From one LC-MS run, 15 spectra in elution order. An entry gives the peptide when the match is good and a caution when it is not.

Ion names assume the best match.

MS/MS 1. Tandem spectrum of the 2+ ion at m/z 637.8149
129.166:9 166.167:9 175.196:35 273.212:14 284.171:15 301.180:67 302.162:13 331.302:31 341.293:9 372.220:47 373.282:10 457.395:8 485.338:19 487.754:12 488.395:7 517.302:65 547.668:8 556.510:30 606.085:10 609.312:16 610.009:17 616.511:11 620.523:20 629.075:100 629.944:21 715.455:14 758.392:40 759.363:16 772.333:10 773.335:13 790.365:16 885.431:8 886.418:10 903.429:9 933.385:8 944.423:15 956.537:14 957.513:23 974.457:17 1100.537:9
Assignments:
m/z 790.365: y7
m/z 487.754: y9²⁺ +AI
m/z 944.423: b9
Candidate: YHAISADGERR 0.90
Explained intensity: 5% | Backbone bonds with an ion: 3 of 10

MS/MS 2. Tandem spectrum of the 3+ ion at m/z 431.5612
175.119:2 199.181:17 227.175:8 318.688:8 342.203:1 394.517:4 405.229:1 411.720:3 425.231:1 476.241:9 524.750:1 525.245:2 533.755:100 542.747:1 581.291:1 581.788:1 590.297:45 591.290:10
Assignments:
m/z 175.119: y1 +R
m/z 318.688: y5²⁺
m/z 411.720: y7²⁺ +AD
m/z 476.241: y8²⁺ +E
m/z 533.755: y9²⁺ +D
m/z 590.297: y10²⁺ +L
m/z 227.175: b2 +IL
m/z 342.203: b3 +D
m/z 524.750: y9-H2O²⁺
m/z 525.245: y9-NH3²⁺
m/z 581.291: y10-H2O²⁺
m/z 581.788: y10-NH3²⁺
m/z 199.181: a2
Candidate: ILDEADAPRHR 0.99
Explained intensity: 92% | Backbone bonds with an ion: 6 of 10

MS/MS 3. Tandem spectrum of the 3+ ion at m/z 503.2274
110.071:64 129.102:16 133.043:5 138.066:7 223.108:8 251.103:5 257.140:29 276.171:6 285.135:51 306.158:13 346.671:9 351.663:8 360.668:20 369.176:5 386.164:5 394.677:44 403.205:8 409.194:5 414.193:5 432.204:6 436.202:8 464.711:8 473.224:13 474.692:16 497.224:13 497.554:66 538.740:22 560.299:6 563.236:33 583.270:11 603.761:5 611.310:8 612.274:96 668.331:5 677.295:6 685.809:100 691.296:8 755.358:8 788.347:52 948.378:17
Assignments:
m/z 403.205: y3 +NNR
m/z 563.236: y4 +C[Carbamidomethyl]
m/z 691.296: y5 +Q
m/z 788.347: y6 +P
m/z 394.677: y6²⁺
m/z 948.378: y7 +C[Carbamidomethyl]
m/z 474.692: y7²⁺
m/z 538.740: y8²⁺ +K
m/z 612.274: y9²⁺ +F
m/z 685.809: y10²⁺ +F
m/z 285.135: b2 +HF
m/z 432.204: b3 +F
m/z 560.299: b4 +K
m/z 360.668: b5²⁺ +C[Carbamidomethyl]
m/z 409.194: b6²⁺ +P
m/z 473.224: b7²⁺ +Q
m/z 386.164: y6-NH3²⁺
m/z 603.761: y9-NH3²⁺
m/z 677.295: y10-NH3²⁺
m/z 414.193: b3-H2O
m/z 351.663: b5-H2O²⁺
m/z 464.711: b7-NH3²⁺
m/z 257.140: a2
m/z 497.224: precursor-H2O³⁺
m/z 497.554: precursor-NH3³⁺
m/z 276.171: FK internal
m/z 436.202: FKC[Carbamidomethyl] internal
m/z 583.270: FFKC[Carbamidomethyl] internal
m/z 110.071: Imm-H
m/z 133.043: Imm-C(cam)
Candidate: HFFKC[Carbamidomethyl]PQC[Carbamidomethyl]NNR 0.99
Explained intensity: 90% | Backbone bonds with an ion: 8 of 10

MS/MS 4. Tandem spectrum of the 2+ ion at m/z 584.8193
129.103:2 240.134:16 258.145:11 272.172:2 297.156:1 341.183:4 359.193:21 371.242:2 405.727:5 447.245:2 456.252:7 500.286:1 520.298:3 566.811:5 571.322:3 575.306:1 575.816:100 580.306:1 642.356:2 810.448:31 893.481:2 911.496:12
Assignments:
m/z 272.172: y2 +PR
m/z 371.242: y3 +V
m/z 500.286: y4 +E
m/z 571.322: y5 +A
m/z 642.356: y6 +A
m/z 810.448: y8 +PA
m/z 405.727: y8²⁺
m/z 911.496: y9 +T
m/z 520.298: y10²⁺ +K
m/z 258.145: b2 +EK
m/z 359.193: b3 +T
m/z 456.252: b4 +P
m/z 893.481: y9-H2O
m/z 447.245: y9-H2O²⁺
m/z 240.134: b2-H2O
m/z 341.183: b3-H2O
m/z 580.306: b6-H2O
m/z 575.816: precursor-H2O²⁺
Candidate: EKTPAAAEVPR 0.99
Explained intensity: 96% | Backbone bonds with an ion: 9 of 10

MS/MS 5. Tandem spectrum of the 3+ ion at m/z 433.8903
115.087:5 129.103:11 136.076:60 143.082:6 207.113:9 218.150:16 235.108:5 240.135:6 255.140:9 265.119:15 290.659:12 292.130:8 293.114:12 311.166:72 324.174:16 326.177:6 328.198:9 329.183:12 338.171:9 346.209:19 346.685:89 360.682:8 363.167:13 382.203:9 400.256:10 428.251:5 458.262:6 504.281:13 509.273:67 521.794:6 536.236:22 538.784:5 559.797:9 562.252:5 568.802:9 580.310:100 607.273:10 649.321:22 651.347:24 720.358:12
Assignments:
m/z 218.150: y2 +AK
m/z 346.209: y3 +Q
m/z 509.273: y4 +Y
m/z 255.140: y4²⁺
m/z 580.310: y5 +A
m/z 290.659: y5²⁺
m/z 651.347: y6 +A
m/z 326.177: y6²⁺
m/z 504.281: y9²⁺ +KDI
m/z 568.802: y10²⁺ +E
m/z 293.114: b2 +YE
m/z 536.236: b4 +KD
m/z 649.321: b5 +I
m/z 720.358: b6 +A
m/z 360.682: b6²⁺
m/z 129.103: y1-H2O
m/z 328.198: y3-H2O
m/z 329.183: y3-NH3
m/z 559.797: y10-H2O²⁺
m/z 265.119: a2
m/z 115.087: AA-CO internal
m/z 143.082: AA internal
m/z 207.113: AY-CO internal
m/z 235.108: AY internal
m/z 292.130: YQ internal
m/z 363.167: AYQ internal
m/z 428.251: KDIA internal
m/z 136.076: Imm-Y
Candidate: YEKDIAAYQAK 0.99
Explained intensity: 68% | Backbone bonds with an ion: 8 of 10

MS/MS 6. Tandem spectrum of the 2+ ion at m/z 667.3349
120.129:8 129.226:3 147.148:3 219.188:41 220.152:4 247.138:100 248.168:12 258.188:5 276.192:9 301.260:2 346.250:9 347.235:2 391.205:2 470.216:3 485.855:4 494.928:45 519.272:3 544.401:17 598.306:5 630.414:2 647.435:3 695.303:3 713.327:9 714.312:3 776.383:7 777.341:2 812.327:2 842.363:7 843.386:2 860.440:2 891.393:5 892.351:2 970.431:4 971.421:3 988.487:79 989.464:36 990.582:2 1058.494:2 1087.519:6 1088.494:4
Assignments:
m/z 519.272: y4
m/z 776.383: y6 +EQ
m/z 891.393: y7 +D
m/z 1087.519: y9 +VP
m/z 247.138: b2 +VF
m/z 1058.494: b9
m/z 970.431: y8-H2O
m/z 971.421: y8-NH3
Candidate: VFVPDEQKDEK 0.90
Explained intensity: 28% | Backbone bonds with an ion: 5 of 10

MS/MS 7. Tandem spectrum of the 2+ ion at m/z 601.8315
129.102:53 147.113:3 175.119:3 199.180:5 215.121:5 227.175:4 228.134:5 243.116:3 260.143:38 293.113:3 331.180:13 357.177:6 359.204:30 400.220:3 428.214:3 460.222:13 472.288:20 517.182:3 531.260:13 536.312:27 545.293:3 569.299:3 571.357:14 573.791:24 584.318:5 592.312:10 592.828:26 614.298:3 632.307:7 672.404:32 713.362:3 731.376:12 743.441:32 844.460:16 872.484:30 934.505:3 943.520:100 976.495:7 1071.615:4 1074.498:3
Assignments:
m/z 175.119: y1 +R
m/z 359.204: y3 +PS
m/z 472.288: y4 +I
m/z 571.357: y5 +V
m/z 672.404: y6 +T
m/z 743.441: y7 +A
m/z 872.484: y8 +E
m/z 943.520: y9 +A
m/z 1071.615: y10 +K
m/z 536.312: y10²⁺
m/z 260.143: b2 +MK
m/z 331.180: b3 +A
m/z 460.222: b4 +E
m/z 531.260: b5 +A
m/z 632.307: b6 +T
m/z 731.376: b7 +V
m/z 844.460: b8 +I
m/z 243.116: b2-NH3
m/z 614.298: b6-H2O
m/z 713.362: b7-H2O
m/z 592.828: precursor-H2O²⁺
m/z 400.220: KAEA internal
Candidate: MKAEATVIPSR 0.99
Explained intensity: 75% | Backbone bonds with an ion: 9 of 10

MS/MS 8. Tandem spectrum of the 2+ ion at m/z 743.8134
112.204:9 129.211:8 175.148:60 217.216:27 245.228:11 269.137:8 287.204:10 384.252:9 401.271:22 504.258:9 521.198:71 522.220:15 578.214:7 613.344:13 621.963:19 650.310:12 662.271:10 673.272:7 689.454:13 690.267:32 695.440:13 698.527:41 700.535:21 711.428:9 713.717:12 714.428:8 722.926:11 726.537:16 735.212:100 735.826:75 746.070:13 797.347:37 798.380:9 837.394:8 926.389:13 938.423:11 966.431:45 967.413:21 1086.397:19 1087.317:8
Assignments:
m/z 1086.397: y8
m/z 966.431: b7
m/z 673.272: b5-NH3
m/z 938.423: a7
Candidate: PFRC[Carbamidomethyl]EFEGC[Carbamidomethyl]ER 0.60 / something unlisted 0.40

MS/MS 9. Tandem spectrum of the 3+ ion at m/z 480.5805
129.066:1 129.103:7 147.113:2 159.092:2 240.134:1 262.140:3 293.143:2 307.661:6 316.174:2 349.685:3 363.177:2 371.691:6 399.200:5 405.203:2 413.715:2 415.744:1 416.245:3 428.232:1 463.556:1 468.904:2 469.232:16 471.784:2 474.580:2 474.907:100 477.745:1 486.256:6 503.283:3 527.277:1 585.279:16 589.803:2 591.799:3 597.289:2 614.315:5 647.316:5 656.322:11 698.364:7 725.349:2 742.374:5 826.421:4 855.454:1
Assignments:
m/z 147.113: y1 +K
m/z 262.140: y2 +D
m/z 399.200: y3 +H
m/z 585.279: y4 +W
m/z 293.143: y4²⁺
m/z 698.364: y5 +L
m/z 349.685: y5²⁺
m/z 826.421: y6 +Q
m/z 413.715: y6²⁺
m/z 477.745: y7²⁺ +Q
m/z 527.277: y8²⁺ +V
m/z 591.799: y9²⁺ +E
m/z 656.322: y10²⁺ +E
m/z 486.256: b4
m/z 614.315: b5 +Q
m/z 307.661: b5²⁺
m/z 742.374: b6 +Q
m/z 371.691: b6²⁺
m/z 855.454: b7 +L
m/z 428.232: b7²⁺
m/z 589.803: b9²⁺ +WH
m/z 647.316: b10²⁺ +D
m/z 129.103: y1-H2O
m/z 405.203: y6-NH3²⁺
m/z 240.134: b2-H2O
m/z 469.232: b4-NH3
m/z 597.289: b5-NH3
m/z 725.349: b6-NH3
m/z 363.177: b6-NH3²⁺
m/z 474.580: precursor-H2O³⁺
m/z 474.907: precursor-NH3³⁺
m/z 159.092: Imm-W
Candidate: KEEVQQLWHDK 0.99
Explained intensity: 94% | Backbone bonds with an ion: 10 of 10

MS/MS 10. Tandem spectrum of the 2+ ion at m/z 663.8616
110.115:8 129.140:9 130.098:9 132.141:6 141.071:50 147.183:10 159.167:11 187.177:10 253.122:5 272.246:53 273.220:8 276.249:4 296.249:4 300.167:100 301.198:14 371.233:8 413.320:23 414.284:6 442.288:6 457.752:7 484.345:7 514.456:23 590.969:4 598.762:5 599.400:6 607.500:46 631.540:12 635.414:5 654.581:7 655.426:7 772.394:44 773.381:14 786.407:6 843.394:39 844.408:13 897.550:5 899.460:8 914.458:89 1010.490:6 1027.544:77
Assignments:
m/z 772.394: y6
m/z 914.458: y8 +AA
m/z 1027.544: y9 +L
m/z 300.167: b2 +IW
Candidate: IWLAAPRENEK 0.85 / something unlisted 0.15
Explained intensity: 40% | Backbone bonds with an ion: 3 of 10

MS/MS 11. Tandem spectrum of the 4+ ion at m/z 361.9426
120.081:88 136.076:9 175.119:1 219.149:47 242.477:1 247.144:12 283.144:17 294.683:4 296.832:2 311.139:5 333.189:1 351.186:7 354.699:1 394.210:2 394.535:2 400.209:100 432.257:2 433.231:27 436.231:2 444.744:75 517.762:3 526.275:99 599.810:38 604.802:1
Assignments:
m/z 175.119: y1 +R
m/z 333.189: y3 +GT
m/z 432.257: y4 +V
m/z 294.683: y5²⁺ +R
m/z 242.477: y6³⁺ +H
m/z 444.744: y7²⁺ +Y
m/z 296.832: y7³⁺
m/z 526.275: y8²⁺ +Y
m/z 351.186: y8³⁺
m/z 599.810: y9²⁺ +F
m/z 400.209: y9³⁺
m/z 433.231: y10³⁺ +V
m/z 247.144: b2 +FV
m/z 394.210: b3 +F
m/z 354.699: y6-NH3²⁺
m/z 436.231: y7-NH3²⁺
m/z 517.762: y8-NH3²⁺
m/z 219.149: a2
m/z 283.144: FY-CO internal
m/z 311.139: FY internal
m/z 120.081: Imm-F
m/z 136.076: Imm-Y
Candidate: FVFYYHRVGTR 0.99
Explained intensity: 100% | Backbone bonds with an ion: 9 of 10

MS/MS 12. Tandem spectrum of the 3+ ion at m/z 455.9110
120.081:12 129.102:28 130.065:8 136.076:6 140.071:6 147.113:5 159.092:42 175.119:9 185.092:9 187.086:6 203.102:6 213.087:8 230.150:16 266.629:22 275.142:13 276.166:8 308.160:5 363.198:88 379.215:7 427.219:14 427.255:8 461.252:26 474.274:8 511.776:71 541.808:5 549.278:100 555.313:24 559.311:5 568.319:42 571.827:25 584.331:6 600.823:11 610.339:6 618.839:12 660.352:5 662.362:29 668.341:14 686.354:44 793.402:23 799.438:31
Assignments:
m/z 175.119: y1 +R
m/z 276.166: y2 +T
m/z 363.198: y3 +S
m/z 549.278: y4 +W
m/z 275.142: y4²⁺
m/z 662.362: y5 +L
m/z 793.402: y6 +M
m/z 461.252: y7²⁺ +K
m/z 511.776: y8²⁺ +T
m/z 568.319: y9²⁺ +I
m/z 379.215: y9³⁺
m/z 618.839: y10²⁺ +T
m/z 266.629: y4-NH3²⁺
m/z 559.311: y9-H2O²⁺
m/z 213.087: b2-H2O
m/z 427.219: b4-H2O
m/z 555.313: b5-H2O
m/z 686.354: b6-H2O
m/z 799.438: b7-H2O
m/z 203.102: a2
m/z 230.150: TK internal
m/z 474.274: ITKM internal
m/z 159.092: Imm-W
Candidate: ETITKMLWSTR 0.99
Explained intensity: 80% | Backbone bonds with an ion: 10 of 10

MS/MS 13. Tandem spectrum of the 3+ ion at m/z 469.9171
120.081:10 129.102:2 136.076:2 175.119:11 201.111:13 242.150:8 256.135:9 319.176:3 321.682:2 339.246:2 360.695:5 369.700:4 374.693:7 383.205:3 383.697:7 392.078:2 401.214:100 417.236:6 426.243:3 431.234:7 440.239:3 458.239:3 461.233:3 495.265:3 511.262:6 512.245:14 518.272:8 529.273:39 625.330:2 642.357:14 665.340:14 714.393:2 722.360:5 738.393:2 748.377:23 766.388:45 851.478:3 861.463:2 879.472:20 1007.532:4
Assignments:
m/z 175.119: y1 +R
m/z 401.214: y3 +PE
m/z 201.111: y3²⁺
m/z 529.273: y4 +Q
m/z 642.357: y5 +L
m/z 321.682: y5²⁺
m/z 518.272: b4
m/z 665.340: b5 +F
m/z 766.388: b6 +T
m/z 383.697: b6²⁺
m/z 879.472: b7 +L
m/z 440.239: b7²⁺
m/z 1007.532: b8 +Q
m/z 383.205: y3-H2O
m/z 511.262: y4-H2O
m/z 512.245: y4-NH3
m/z 256.135: y4-H2O²⁺
m/z 625.330: y5-NH3
m/z 748.377: b6-H2O
m/z 374.693: b6-H2O²⁺
m/z 861.463: b7-H2O
m/z 431.234: b7-H2O²⁺
m/z 495.265: b8-H2O²⁺
m/z 738.393: a6
m/z 851.478: a7
m/z 242.150: LQ internal
m/z 120.081: Imm-F
Candidate: FRVDFTLQPER 0.99
Explained intensity: 90% | Backbone bonds with an ion: 6 of 10

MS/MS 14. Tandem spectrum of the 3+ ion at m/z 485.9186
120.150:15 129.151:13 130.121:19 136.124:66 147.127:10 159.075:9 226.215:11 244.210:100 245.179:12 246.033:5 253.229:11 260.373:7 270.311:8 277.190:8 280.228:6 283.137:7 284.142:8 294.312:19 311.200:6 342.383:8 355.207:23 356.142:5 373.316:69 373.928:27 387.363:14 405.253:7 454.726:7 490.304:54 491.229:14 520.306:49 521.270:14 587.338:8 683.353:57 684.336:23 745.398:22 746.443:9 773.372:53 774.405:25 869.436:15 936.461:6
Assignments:
m/z 683.353: y5
m/z 869.436: y6 +W
m/z 587.338: b5
m/z 936.461: b7 +WY
m/z 405.253: a3
Candidate: IRYGPWYFEPK 0.85 / something unlisted 0.15
Explained intensity: 11% | Backbone bonds with an ion: 3 of 10

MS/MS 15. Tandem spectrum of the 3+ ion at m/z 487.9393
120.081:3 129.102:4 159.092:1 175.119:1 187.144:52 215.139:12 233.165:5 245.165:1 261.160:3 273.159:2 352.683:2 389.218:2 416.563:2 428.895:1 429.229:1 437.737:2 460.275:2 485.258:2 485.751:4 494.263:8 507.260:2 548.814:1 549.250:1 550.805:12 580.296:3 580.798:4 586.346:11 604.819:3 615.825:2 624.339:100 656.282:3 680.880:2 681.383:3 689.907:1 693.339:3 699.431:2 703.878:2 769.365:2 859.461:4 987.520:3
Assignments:
m/z 586.346: y4
m/z 699.431: y5 +L
m/z 859.461: y6 +C[Carbamidomethyl]
m/z 987.520: y7 +Q
m/z 494.263: y7²⁺
m/z 550.805: y8²⁺ +L
m/z 624.339: y9²⁺ +F
m/z 416.563: y9³⁺
m/z 680.880: y10²⁺ +I
m/z 215.139: b2 +TI
m/z 129.102: y1-H2O
m/z 485.751: y7-NH3²⁺
m/z 615.825: y9-NH3²⁺
m/z 187.144: a2
m/z 233.165: IF-CO internal
m/z 261.160: IF internal
m/z 389.218: FLQ internal
m/z 549.250: FLQC[Carbamidomethyl] internal
m/z 120.081: Imm-F
m/z 159.092: Imm-W
m/z 681.383: y10²⁺+i
Candidate: TIFLQC[Carbamidomethyl]LPWRK 0.99
Explained intensity: 86% | Backbone bonds with an ion: 7 of 10

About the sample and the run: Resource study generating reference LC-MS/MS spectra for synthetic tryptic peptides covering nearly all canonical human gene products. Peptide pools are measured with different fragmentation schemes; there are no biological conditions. Experimental condition: run type: standard. Which fragmentation method? HCD. Origin: chemical peptide synthesis.